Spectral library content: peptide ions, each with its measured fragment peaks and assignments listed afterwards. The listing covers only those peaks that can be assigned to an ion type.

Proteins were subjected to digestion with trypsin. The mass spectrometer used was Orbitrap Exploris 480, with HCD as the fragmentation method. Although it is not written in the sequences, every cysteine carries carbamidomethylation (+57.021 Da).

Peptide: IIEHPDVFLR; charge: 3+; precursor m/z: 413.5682
  110.071|548 [immonium H]
  120.081|310 [immonium F]
  175.119|166 [y1]
  199.181|175 [a2]
  249.099|205 [int EH-H2O]
  267.109|260 [int EH]
  373.713|62 [y6++]
  380.193|136 [int IEH]
  433.238|73 [y7-H2O++]
  435.271|55 [y3]
  442.243|166 [y7++]
  534.340|231 [y4]
  563.305|79 [y9++]
  649.367|117 [y5]
  746.419|999 [y6]
  883.478|75 [y7]
Confidence: 99%